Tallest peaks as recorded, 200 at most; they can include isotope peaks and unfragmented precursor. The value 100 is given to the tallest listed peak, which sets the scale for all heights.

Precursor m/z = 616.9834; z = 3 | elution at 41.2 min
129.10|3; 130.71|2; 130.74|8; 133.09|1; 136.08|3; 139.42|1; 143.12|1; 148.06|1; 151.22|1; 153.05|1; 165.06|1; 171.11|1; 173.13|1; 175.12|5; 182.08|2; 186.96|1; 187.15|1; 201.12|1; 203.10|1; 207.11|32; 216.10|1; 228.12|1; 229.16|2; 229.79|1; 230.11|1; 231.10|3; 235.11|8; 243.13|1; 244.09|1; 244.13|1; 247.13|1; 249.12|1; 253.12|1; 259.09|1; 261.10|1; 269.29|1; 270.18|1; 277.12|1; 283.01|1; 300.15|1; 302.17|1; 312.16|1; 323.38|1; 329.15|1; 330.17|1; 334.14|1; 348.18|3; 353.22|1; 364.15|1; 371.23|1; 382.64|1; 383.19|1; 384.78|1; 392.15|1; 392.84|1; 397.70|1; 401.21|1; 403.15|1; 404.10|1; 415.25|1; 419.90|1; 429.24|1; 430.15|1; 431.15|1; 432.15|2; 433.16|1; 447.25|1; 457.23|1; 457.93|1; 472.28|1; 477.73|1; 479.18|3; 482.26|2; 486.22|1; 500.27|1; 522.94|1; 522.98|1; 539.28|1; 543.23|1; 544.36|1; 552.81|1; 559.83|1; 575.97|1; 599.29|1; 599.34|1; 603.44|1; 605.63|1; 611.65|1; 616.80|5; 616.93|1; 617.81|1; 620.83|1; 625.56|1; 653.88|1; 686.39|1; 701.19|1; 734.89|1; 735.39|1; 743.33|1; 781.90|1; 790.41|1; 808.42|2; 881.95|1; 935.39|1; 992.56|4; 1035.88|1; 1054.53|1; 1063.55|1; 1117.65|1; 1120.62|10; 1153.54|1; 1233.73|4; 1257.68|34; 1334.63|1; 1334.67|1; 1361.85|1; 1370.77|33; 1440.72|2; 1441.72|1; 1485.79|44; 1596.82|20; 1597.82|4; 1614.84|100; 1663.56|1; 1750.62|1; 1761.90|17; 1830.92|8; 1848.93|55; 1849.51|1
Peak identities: 175.12 y1 +R | 544.36 y4 +QIK | 415.25 y6²⁺ +RE | 992.56 y7 +Y | 1120.62 y8 +Q | 1257.68 y9 +H | 1370.77 y10 +I | 1485.79 y11 +D | 1614.84 y12 +E | 1761.90 y13 +F | 235.11 b2 +SF | 364.15 b3 +E | 479.18 b4 +D | 620.83 y9-NH3²⁺ | 734.89 y11-NH3²⁺ | 1596.82 y12-H2O | 207.11 a2 | 1848.93 p | 249.12 FE-CO internal | 277.12 FE internal | 392.15 FED internal | 136.08 imm. Y | 1597.82 y12-H2O isotope
Peptide: SFEDIHQYREQIKR (99%)
Intensity explained: 79%
Cleavages seen: 10 of 13
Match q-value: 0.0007

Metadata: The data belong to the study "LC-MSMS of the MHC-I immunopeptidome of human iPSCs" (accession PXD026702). This one is from Homo sapiens. The study profiles MHC class I-presented peptides of human induced pluripotent stem cells to find pluripotency-associated peptides that could serve as shared tumor-specific antigens. Three iPSC lines were analysed either untreated or after interferon gamma treatment to raise MHC-I levels, each in two technical injections. Experimental condition: strain: Fibro-iPSC; material: cells; treatment: untreated; extract: MHC class I immunoprecipitation (W6/32). Prep note: protease digestion skipped. MS instrument: Q Exactive HF.